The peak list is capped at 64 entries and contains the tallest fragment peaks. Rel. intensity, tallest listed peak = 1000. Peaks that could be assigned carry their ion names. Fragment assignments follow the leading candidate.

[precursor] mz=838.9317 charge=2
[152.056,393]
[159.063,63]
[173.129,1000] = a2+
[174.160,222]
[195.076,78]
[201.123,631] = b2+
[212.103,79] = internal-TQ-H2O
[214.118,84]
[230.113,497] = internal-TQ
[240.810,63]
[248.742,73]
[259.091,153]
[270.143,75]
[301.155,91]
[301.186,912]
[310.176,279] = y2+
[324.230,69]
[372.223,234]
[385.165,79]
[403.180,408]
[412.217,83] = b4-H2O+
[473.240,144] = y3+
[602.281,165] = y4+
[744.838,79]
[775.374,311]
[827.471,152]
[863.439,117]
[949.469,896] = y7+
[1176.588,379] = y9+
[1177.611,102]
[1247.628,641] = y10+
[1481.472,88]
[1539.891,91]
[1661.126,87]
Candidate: SLTQANISFLEYYK
Conf.: almost certain
PTMs: none
Calculated mass: 1675.8457 Da
Mass error: +1.9 ppm
Bonds covered: 7 of 13
Source protein: G domain-containing protein (C18B2.5, H2KYV3)
Organism: Caenorhabditis elegans
Order taken from the database: S1-L2, T3-Q4, N6-I7, S8-L10, Y13-K14

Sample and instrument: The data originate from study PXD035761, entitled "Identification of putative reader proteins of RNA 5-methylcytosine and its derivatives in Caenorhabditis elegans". The sample was sourced from Caenorhabditis elegans. The proteins underwent trypsin digestion. Source instrument: Q Exactive. Fragment peaks have been charge-reduced to 1+ wherever their charge could be determined.